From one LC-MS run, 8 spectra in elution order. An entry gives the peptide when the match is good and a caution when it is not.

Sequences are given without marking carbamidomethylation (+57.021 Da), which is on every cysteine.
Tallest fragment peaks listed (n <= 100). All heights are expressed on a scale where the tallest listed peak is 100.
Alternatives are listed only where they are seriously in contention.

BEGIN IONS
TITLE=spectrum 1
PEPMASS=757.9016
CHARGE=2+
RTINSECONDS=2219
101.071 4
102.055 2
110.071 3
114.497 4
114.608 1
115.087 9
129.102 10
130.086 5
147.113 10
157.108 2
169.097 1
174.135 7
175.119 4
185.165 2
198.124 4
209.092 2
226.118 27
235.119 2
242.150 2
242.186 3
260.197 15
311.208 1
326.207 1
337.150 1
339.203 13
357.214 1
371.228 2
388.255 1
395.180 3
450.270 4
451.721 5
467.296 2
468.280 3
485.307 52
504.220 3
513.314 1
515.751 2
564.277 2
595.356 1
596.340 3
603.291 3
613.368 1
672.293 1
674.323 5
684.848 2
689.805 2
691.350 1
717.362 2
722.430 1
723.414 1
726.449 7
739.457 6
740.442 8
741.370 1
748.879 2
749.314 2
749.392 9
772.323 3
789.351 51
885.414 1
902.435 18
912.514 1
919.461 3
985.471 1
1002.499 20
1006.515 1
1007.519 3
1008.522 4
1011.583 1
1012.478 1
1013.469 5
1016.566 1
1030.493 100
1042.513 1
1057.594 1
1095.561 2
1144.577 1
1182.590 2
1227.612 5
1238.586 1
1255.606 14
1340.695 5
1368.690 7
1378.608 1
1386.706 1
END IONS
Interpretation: RW[+31.9898]EVADLQPQLK
Match probability: 85%
What each peak is: 147.113 (y1), 260.197 (y2), 388.255 (y3), 485.307 (y4), 613.368 (y5), 726.449 (y6), 912.514 (y8), 1011.583 (y9), 504.220 (b3), 603.291 (b4), 674.323 (b5), 789.351 (b6), 395.180 (b6^2+), 902.435 (b7), 451.721 (b7^2+), 1030.493 (b8), 515.751 (b8^2+), 564.277 (b9^2+), 1255.606 (b10), 1368.690 (b11), 684.848 (b11^2+), 129.102 (y1-H2O), 130.086 (y1-NH3), 242.186 (y2-H2O), 371.228 (y3-NH3), 467.296 (y4-H2O), 468.280 (y4-NH3), 596.340 (y5-NH3), 1340.695 (y11-H2O), 772.323 (b6-NH3), 885.414 (b7-NH3), 1012.478 (b8-H2O), 1013.469 (b8-NH3), 1238.586 (b10-NH3), 1002.499 (a8), 1227.612 (a10), 749.392 (prec-NH3^2+), 198.124 (int QP-CO), 226.118 (int QP), 242.150 (int LQ), 339.203 (int LQP), 101.071 (immonium Q), 102.055 (immonium E)

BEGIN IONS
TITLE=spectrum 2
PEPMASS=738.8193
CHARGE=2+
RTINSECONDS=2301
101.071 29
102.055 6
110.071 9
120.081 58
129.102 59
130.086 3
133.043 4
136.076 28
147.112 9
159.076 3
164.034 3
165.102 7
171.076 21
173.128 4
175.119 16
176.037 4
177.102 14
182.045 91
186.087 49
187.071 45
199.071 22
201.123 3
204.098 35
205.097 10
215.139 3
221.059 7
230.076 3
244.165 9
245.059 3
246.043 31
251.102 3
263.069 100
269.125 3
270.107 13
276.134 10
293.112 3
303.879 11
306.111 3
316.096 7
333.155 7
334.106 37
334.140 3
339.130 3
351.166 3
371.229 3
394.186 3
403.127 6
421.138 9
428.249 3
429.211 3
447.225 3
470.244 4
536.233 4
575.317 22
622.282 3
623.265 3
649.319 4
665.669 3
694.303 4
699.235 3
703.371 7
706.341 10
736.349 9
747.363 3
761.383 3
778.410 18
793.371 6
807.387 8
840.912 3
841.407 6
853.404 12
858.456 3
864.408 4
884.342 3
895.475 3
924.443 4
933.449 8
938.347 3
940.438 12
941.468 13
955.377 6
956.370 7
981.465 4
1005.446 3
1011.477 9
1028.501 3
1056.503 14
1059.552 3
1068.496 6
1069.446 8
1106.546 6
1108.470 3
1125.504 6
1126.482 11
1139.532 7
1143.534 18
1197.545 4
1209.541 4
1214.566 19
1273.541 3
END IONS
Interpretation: DM[+15.9949]ASN[+0.9840]YKELGFQG
Match probability: 99%
What each peak is: 204.098 (y2), 351.166 (y3), 778.410 (y7), 941.468 (y8), 1056.503 (y9), 1143.534 (y10), 1214.566 (y11), 263.069 (b2), 334.106 (b3), 421.138 (b4), 699.235 (b6), 956.370 (b8), 1069.446 (b9), 1126.482 (b10), 1273.541 (b11), 186.087 (y2-H2O), 187.071 (y2-NH3), 333.155 (y3-H2O), 334.140 (y3-NH3), 761.383 (y7-NH3), 924.443 (y8-NH3), 1197.545 (y11-NH3), 199.071 (b2-CH4SO), 245.059 (b2-H2O), 270.107 (b3-CH4SO), 316.096 (b3-H2O), 403.127 (b4-H2O), 938.347 (b8-H2O), 1005.446 (b9-CH4SO), 1108.470 (b10-H2O), 1209.541 (b11-CH4SO), 306.111 (a3), 159.076 (int AS), 177.102 (int GF-CO), 205.097 (int GF), 276.134 (int FQ), 371.229 (int KEL), 428.249 (int KELG), 447.225 (int ELGF), 536.233 (int N[+0.9840]YKE), 101.071 (immonium Q), 102.055 (immonium E), 120.081 (immonium F), 136.076 (immonium Y)

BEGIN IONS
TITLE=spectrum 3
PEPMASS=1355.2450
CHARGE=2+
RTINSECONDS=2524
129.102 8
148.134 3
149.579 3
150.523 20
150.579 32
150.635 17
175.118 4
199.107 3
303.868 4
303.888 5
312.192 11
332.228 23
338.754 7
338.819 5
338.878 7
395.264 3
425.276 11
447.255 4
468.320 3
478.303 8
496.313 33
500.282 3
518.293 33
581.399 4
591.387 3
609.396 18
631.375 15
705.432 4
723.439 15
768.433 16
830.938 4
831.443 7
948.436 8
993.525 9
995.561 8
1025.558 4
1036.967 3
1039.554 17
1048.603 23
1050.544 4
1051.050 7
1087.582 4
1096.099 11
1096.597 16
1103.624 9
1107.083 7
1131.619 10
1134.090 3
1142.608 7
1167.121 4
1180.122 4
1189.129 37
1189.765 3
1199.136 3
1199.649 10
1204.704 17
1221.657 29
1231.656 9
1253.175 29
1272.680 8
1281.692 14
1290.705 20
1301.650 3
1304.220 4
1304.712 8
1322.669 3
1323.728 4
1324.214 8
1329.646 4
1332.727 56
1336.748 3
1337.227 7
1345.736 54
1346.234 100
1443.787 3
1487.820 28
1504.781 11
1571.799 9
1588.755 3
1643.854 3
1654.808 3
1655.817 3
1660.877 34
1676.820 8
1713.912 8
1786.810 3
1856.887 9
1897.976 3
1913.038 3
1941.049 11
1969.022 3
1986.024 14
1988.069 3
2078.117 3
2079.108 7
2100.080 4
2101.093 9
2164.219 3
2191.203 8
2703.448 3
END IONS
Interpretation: TPILAINPIDRPGEPENLHIADKGK as its M+1 isotope
Match probability: 99%
What each peak is: 332.228 (y3), 447.255 (y4), 518.293 (y5), 631.375 (y6), 768.433 (y7), 995.561 (y9), 1221.657 (y11), 1504.781 (y14), 1660.877 (y15), 830.938 (y15^2+), 1986.024 (y18), 993.525 (y18^2+), 2100.080 (y19), 1050.544 (y19^2+), 1107.083 (y20^2+), 1142.608 (y21^2+), 1199.136 (y22^2+), 1304.220 (y24^2+), 199.107 (b2), 312.192 (b3), 425.276 (b4), 496.313 (b5), 609.396 (b6), 723.439 (b7), 1048.603 (b10), 1204.704 (b11), 1487.820 (b14), 1713.912 (b16), 1941.049 (b18), 2078.117 (b19), 1039.554 (b19^2+), 2191.203 (b20), 1096.099 (b20^2+), 1131.619 (b21^2+), 1189.129 (b22^2+), 1253.175 (b23^2+), 1281.692 (b24^2+), 129.102 (y1-H2O), 500.282 (y5-H2O), 1643.854 (y15-NH3), 1969.022 (y18-NH3), 1134.090 (y21-NH3^2+), 478.303 (b5-H2O), 591.387 (b6-H2O), 705.432 (b7-H2O), 1087.582 (b20-NH3^2+), 1180.122 (b22-H2O^2+), 1272.680 (b24-H2O^2+), 468.320 (a5), 581.399 (a6), 1913.038 (a18), 1345.736 (prec-H2O^2+), 1346.234 (prec-NH3^2+), 395.264 (int PILA), 831.443 (y15^2+ isotope), 1051.050 (y19^2+ isotope), 1096.597 (b20^2+ isotope), 1304.712 (y24^2+ isotope), 2079.108 (b19 isotope), 2101.093 (y19 isotope)

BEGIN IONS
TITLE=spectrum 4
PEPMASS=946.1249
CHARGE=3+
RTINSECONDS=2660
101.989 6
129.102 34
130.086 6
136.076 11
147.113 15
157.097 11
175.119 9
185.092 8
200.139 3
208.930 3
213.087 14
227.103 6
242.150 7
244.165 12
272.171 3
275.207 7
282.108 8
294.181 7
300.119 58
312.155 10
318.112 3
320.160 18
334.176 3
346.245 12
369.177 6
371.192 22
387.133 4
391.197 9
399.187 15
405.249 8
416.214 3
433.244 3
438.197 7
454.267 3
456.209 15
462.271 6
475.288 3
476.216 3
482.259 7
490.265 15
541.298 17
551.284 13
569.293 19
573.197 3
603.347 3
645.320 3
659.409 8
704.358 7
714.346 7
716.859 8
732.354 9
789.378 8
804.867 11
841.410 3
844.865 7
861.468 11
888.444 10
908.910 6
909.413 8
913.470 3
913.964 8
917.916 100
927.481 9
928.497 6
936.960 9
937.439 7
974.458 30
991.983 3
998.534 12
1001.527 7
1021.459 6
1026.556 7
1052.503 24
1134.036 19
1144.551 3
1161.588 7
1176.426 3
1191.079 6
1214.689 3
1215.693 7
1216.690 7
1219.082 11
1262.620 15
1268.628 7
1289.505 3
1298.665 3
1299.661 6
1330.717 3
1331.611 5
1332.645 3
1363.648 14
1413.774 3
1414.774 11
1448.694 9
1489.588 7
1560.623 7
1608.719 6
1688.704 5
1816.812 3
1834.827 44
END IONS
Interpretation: SPDVGLYGVIPECGETYHSDLAEAKK as its M+1 isotope
Match probability: 99%
What each peak is: 147.113 (y1), 275.207 (y2), 346.245 (y3), 475.288 (y4), 659.409 (y6), 861.468 (y8), 998.534 (y9), 1161.588 (y10), 1448.694 (y13), 1608.719 (y14), 804.867 (y14^2+), 1834.827 (y16), 917.916 (y16^2+), 974.458 (y17^2+), 1052.503 (y19^2+), 1134.036 (y20^2+), 1219.082 (y22^2+), 1268.628 (y23^2+), 185.092 (b2), 300.119 (b3), 399.187 (b4), 456.209 (b5), 569.293 (b6), 732.354 (b7), 789.378 (b8), 888.444 (b9), 1001.527 (b10), 129.102 (y1-H2O), 130.086 (y1-NH3), 1816.812 (y16-H2O), 908.910 (y16-H2O^2+), 282.108 (b3-H2O), 438.197 (b5-H2O), 551.284 (b6-H2O), 714.346 (b7-H2O), 157.097 (a2), 371.192 (a4), 541.298 (a6), 704.358 (a7), 200.139 (int AK), 213.087 (int PD), 227.103 (int PE), 312.155 (int PDV), 320.160 (int YGV), 334.176 (int GLY), 369.177 (int PDVG), 387.133 (int PEC), 391.197 (int GLYG), 433.244 (int VGLY), 482.259 (int PDVGL), 573.197 (int PECGE), 645.320 (int PDVGLY), 136.076 (immonium Y), 909.413 (y16-H2O^2+ isotope)

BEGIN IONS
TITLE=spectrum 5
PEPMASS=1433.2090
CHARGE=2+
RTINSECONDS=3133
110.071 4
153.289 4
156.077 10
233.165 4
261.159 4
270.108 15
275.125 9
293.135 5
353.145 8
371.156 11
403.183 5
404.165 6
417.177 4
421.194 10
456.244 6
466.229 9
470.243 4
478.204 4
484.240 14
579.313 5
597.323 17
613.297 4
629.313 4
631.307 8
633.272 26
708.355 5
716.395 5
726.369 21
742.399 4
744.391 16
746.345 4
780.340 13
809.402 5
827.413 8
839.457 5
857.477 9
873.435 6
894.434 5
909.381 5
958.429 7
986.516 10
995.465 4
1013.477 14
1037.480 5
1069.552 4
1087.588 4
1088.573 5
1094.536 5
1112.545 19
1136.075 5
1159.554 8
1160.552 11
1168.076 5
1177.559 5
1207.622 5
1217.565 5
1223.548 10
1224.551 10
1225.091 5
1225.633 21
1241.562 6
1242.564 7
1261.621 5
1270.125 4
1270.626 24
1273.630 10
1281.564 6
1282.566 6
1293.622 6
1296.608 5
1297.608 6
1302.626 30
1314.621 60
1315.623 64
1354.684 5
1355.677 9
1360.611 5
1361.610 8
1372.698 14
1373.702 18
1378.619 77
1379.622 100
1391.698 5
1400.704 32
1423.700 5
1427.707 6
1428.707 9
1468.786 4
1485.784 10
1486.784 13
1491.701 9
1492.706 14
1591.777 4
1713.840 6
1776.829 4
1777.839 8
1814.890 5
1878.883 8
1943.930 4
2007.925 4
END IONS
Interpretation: IFPGDTILETGEVIPPM[+15.9949]KEFPDQHH as its M+2 isotope
Match probability: 95%
Alternative assignments: IFPGDTILETGEVIPP[+15.9949]MKEFPDQHH as its M+2 isotope - 5%
Localization is not certain.
What each peak is for the first candidate: 156.077 (y1), 293.135 (y2), 421.194 (y3), 633.272 (y5), 780.340 (y6), 909.381 (y7), 1037.480 (y8), 1281.564 (y10), 1378.619 (y11), 1491.701 (y12), 1776.829 (y15), 1225.091 (y21^2+), 261.159 (b2), 631.307 (b6), 744.391 (b7), 857.477 (b8), 986.516 (b9), 1273.630 (b12), 1372.698 (b13), 1485.784 (b14), 275.125 (y2-H2O), 403.183 (y3-H2O), 404.165 (y3-NH3), 1217.565 (y10-CH4SO), 1314.621 (y11-CH4SO), 1360.611 (y11-H2O), 1427.707 (y12-CH4SO), 1293.622 (y23-NH3^2+), 613.297 (b6-H2O), 839.457 (b8-H2O), 1069.552 (b10-H2O), 233.165 (a2), 716.395 (a7), 270.108 (int PGD), 371.156 (int PGDT), 417.177 (int FPGD), 470.243 (int PPM[+15.9949]K), 478.204 (int PDQH), 484.240 (int PGDTI), 597.323 (int PGDTIL), 110.071 (immonium H), 1282.566 (y10 isotope), 1315.623 (y11-CH4SO isotope), 1361.610 (y11-H2O isotope), 1373.702 (b13 isotope), 1379.622 (y11 isotope), 1428.707 (y12-CH4SO isotope), 1486.784 (b14 isotope), 1492.706 (y12 isotope), 1777.839 (y15 isotope)

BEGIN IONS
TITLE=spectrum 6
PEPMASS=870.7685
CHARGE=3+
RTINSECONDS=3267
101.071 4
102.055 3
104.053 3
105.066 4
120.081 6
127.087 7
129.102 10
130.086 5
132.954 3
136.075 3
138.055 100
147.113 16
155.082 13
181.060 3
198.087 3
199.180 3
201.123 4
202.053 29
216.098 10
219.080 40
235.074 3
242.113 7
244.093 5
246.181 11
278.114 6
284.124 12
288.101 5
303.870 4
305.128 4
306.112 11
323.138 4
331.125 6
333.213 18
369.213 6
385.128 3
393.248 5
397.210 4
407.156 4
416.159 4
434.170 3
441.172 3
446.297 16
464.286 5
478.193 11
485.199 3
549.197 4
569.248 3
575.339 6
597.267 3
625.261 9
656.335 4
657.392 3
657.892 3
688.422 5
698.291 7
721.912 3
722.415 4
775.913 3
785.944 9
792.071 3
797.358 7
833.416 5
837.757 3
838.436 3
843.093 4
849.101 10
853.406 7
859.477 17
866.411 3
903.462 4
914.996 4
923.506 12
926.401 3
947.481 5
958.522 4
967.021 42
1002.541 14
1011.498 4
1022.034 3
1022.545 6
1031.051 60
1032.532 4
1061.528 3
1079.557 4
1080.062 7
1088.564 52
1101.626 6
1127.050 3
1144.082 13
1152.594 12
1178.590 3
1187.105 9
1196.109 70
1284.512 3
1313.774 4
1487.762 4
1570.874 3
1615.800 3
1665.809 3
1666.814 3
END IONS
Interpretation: AM[+15.9949]SQDGASQFQEVIRQELELSVK as its M+1 isotope
Match probability: 99%
What each peak is: 147.113 (y1), 246.181 (y2), 333.213 (y3), 446.297 (y4), 575.339 (y5), 688.422 (y6), 1101.626 (y9), 1313.774 (y11), 657.392 (y11^2+), 721.912 (y12^2+), 1570.874 (y13), 785.944 (y13^2+), 859.477 (y14^2+), 923.506 (y15^2+), 967.021 (y16^2+), 1002.541 (y17^2+), 1031.051 (y18^2+), 1088.564 (y19^2+), 1152.594 (y20^2+), 1196.109 (y21^2+), 219.080 (b2), 306.112 (b3), 434.170 (b4), 549.197 (b5), 129.102 (y1-H2O), 130.086 (y1-NH3), 914.996 (y15-NH3^2+), 1022.545 (y18-NH3^2+), 1079.557 (y19-H2O^2+), 1144.082 (y20-NH3^2+), 1187.105 (y21-H2O^2+), 155.082 (b2-CH4SO), 242.113 (b3-CH4SO), 288.101 (b3-H2O), 416.159 (b4-H2O), 485.199 (b5-CH4SO), 278.114 (a3), 849.101 (prec-CH4SO^3+), 198.087 (int SQ-H2O), 201.123 (int LS), 216.098 (int SQ), 235.074 (int M[+15.9949]S), 244.093 (int QD), 331.125 (int SQD), 101.071 (immonium Q), 102.055 (immonium E), 104.053 (immonium M), 120.081 (immonium F), 657.892 (y11^2+ isotope), 722.415 (y12^2+ isotope), 1080.062 (y19-H2O^2+ isotope)

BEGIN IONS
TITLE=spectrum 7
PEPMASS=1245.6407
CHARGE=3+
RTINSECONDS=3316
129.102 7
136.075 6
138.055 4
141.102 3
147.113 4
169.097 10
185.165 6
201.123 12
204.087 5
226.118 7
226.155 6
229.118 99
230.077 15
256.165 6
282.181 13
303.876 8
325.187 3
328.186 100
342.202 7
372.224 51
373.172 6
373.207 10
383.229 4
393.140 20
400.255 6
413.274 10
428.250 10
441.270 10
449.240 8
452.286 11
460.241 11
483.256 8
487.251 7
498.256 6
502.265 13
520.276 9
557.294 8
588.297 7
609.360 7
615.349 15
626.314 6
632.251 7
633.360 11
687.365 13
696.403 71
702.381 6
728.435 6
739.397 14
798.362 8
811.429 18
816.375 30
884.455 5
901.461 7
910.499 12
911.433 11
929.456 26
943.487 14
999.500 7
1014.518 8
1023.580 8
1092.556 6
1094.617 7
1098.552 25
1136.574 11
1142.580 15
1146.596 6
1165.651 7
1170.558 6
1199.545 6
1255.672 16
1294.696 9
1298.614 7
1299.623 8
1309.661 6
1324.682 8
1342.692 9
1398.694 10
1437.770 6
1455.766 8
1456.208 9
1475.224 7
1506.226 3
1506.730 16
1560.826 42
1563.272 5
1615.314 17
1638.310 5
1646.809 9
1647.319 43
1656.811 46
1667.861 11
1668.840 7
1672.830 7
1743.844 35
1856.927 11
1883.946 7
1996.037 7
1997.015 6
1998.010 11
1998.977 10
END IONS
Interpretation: VEVLPALTDN[+0.9840]YM[+15.9949]YLVIDDETKEAAIVDPVQPQK as its M+1 isotope
Match probability: 75%
Alternative assignments: VEVLPALTDNYM[+15.9949]YLVIDDETKEAAIVDPVQPQK as its M+2 isotope - 15%
A deamidated peptide is hard to tell from a heavier isotope of the unmodified one.
What each peak is for the first candidate: 147.113 (y1), 372.224 (y3), 696.403 (y6), 811.429 (y7), 910.499 (y8), 1023.580 (y9), 1094.617 (y10), 1165.651 (y11), 1294.696 (y12), 884.455 (y16^2+), 1996.037 (y18), 1398.694 (y24^2+), 1456.208 (y25^2+), 1506.730 (y26^2+), 1563.272 (y27^2+), 1647.319 (y29^2+), 229.118 (b2), 328.186 (b3), 441.270 (b4), 609.360 (b6), 129.102 (y1-H2O), 483.256 (y4-NH3), 1615.314 (y29-CH4SO^2+), 1638.310 (y29-H2O^2+), 1672.830 (b30-H2O^2+), 201.123 (a2), 413.274 (a4), 141.102 (int PA-CO), 169.097 (int PA), 226.118 (int QP), 256.165 (int AAI), 282.181 (int LPA), 325.187 (int PVQ), 342.202 (int EVL), 383.229 (int PALT), 498.256 (int PALTD), 136.075 (immonium Y)

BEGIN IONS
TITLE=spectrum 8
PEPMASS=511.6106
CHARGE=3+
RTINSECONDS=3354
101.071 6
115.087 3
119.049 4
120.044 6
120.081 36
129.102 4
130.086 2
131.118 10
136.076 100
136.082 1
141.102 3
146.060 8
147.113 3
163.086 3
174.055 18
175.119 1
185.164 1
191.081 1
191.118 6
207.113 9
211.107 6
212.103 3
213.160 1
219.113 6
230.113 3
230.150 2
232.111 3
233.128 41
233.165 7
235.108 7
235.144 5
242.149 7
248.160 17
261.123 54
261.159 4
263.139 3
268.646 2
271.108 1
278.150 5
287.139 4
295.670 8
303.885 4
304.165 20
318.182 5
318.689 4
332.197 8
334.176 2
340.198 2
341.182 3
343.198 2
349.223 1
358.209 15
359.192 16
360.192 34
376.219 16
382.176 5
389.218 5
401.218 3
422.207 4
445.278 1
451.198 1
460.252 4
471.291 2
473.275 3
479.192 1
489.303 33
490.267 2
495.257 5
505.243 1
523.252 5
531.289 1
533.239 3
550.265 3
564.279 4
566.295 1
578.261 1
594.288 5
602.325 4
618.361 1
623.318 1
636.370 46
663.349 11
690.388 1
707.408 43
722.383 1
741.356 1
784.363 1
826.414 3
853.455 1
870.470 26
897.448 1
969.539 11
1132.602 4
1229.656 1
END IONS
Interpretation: IW[+3.9949]PYVYAFLQTK
Match probability: 85%
What each peak is: 147.113 (y1), 248.160 (y2), 376.219 (y3), 489.303 (y4), 636.370 (y5), 318.689 (y5^2+), 707.408 (y6), 870.470 (y7), 969.539 (y8), 1132.602 (y9), 1229.656 (y10), 304.165 (b2), 401.218 (b3), 564.279 (b4), 663.349 (b5), 826.414 (b6), 897.448 (b7), 129.102 (y1-H2O), 130.086 (y1-NH3), 230.150 (y2-H2O), 358.209 (y3-H2O), 359.192 (y3-NH3), 471.291 (y4-H2O), 618.361 (y5-H2O), 690.388 (y6-NH3), 191.118 (int AF-CO), 207.113 (int YA-CO), 212.103 (int QT-H2O), 219.113 (int AF), 230.113 (int QT), 233.128 (int PY-CO), 233.165 (int FL-CO), 235.108 (int YA), 235.144 (int YV-CO), 242.149 (int LQ), 261.123 (int PY), 261.159 (int FL), 263.139 (int YV), 332.197 (int AFL), 334.176 (int VYA), 343.198 (int LQT), 360.192 (int PYV), 382.176 (int YAF), 389.218 (int FLQ), 451.198 (int W[+3.9949]PY), 460.252 (int AFLQ), 490.267 (int FLQT), 495.257 (int YAFL), 523.252 (int PYVY), 550.265 (int W[+3.9949]PYV), 594.288 (int PYVYA), 741.356 (int PYVYAF), 101.071 (immonium Q), 120.081 (immonium F), 136.076 (immonium Y)

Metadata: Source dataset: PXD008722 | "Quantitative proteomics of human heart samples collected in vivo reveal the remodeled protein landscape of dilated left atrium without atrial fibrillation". The analysed material came from Homo sapiens. Sample conditions: material: right atrium biopsy; clinical group: mitral valve regurgitation; fraction: 8. Cleavage enzyme: trypsin. Setup: Q Exactive, HCD.